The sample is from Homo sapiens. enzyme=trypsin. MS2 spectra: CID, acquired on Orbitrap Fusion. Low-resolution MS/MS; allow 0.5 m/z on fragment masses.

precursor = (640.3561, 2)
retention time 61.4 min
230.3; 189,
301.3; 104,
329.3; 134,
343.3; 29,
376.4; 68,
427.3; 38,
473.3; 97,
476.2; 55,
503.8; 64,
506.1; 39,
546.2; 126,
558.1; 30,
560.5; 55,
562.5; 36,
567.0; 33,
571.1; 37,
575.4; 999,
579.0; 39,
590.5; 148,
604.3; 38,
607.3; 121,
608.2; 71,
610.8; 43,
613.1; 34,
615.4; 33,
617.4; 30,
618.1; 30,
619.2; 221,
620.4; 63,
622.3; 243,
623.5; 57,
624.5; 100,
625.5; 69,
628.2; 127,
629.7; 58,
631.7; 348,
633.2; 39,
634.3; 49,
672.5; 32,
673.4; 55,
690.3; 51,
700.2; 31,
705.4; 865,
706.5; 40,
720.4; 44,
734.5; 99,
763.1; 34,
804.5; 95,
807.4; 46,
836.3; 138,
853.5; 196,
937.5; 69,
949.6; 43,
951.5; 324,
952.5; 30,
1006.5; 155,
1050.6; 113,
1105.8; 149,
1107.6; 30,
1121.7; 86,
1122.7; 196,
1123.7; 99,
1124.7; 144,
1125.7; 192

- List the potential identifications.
  (tmt)-VFNDMK(ac)VR
P(correct): 0.99

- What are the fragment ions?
  301.3 [a1] | 329.3 [b1] | 427.3 [y3-17] | 562.5 [a3] | 575.4 [y4] | 590.5 [b3] | 631.7 [precursor-18^2] | 672.5 [y5-18] | 673.4 [y5-17] | 690.3 [y5] | 705.4 [b4] | 706.5 [b4 M+1] | 804.5 [y6] | 951.5 [y7] | 952.5 [y7 M+1] | 1006.5 [b6]

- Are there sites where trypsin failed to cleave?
  There are none.